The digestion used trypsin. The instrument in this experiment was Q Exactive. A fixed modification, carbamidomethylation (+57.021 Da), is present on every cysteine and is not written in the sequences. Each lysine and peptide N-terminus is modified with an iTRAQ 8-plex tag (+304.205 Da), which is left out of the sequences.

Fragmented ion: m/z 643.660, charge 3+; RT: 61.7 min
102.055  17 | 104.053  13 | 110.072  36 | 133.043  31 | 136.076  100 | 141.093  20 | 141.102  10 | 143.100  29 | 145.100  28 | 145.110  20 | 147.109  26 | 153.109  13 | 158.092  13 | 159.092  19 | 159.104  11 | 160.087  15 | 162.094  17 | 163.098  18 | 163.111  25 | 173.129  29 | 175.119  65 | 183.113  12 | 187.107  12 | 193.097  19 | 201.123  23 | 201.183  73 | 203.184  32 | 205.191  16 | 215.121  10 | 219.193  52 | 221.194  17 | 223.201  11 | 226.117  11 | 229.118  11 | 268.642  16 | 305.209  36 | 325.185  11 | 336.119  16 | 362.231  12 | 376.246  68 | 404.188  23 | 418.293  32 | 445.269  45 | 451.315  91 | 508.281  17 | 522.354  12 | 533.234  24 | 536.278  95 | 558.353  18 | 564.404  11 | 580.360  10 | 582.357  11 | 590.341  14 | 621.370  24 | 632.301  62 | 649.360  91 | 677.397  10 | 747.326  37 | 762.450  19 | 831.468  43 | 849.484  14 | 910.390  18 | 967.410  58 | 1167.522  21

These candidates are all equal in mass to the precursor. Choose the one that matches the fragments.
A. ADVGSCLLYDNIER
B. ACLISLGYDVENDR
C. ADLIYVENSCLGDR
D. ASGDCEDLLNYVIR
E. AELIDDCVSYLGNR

B fits best. Count the b and y ions that match: 3 for A, 13 for B, 2 for C, 2 for D and 2 for E.

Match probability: 0.99
Fragment ions: immonium E at 102.055, immonium C(cam) at 133.043, immonium Y at 136.076, y1-NH3 at 158.092, internal IS-CO at 173.129, y1 at 175.119, internal IS-H2O at 183.113, internal IS at 201.123, internal VE at 229.118, internal GYD at 336.119, b1 at 376.246, y3 at 404.188, a2 at 508.281, y4 at 533.234, b2 at 536.278, a3 at 621.370, y5 at 632.301, b3 at 649.360, y6 at 747.326, b4 at 762.450, b5-H2O at 831.468, b5 at 849.484, y7 at 910.390, y8 at 967.410, y10 at 1167.522